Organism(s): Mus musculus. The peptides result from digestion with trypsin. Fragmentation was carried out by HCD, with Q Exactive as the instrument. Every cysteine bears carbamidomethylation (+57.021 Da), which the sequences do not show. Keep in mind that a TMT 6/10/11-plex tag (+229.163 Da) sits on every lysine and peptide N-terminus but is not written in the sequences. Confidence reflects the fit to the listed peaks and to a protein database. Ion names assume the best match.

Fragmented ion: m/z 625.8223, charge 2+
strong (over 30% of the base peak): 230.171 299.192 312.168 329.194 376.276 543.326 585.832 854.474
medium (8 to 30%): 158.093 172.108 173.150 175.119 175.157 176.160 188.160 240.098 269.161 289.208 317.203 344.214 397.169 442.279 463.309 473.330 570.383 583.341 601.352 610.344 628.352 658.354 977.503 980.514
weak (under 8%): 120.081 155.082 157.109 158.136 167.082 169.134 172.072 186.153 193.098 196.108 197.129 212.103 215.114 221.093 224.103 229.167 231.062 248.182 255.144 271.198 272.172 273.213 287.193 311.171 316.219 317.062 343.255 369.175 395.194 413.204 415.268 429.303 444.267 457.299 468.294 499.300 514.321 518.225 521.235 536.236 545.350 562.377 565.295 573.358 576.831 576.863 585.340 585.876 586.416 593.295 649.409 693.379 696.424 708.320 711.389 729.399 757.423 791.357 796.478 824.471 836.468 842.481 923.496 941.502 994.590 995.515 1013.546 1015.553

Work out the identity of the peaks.
157.109: y1-H2O, 158.093: y1-NH3, 175.119: y1, 215.114: y2-NH3, 230.171: cleaved tag, 312.168: y3-NH3, 329.194: y3, 369.175: a1, 397.169: b1, 413.204: int(PVDT), 442.279: y4, 543.326: y5, 565.295: a3, 576.831: p-H3PO4++, 593.295: b3, 610.344: b4-H3PO4, 658.354: y6, 708.320: b4, 711.389: b5-H3PO4, 757.423: y7, 791.357: b5-H2O, 824.471: b6-H3PO4, 836.468: y8-H2O, 854.474: y8

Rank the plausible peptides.
S(+79.97)PVDTLPGR
Certainty: 99%

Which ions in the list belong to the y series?
y1, y3, y4, y5, y6, y7 and y8.

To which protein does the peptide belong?
Storkhead-box protein 2 (Stox2, Q499E5), residues 730 to 738.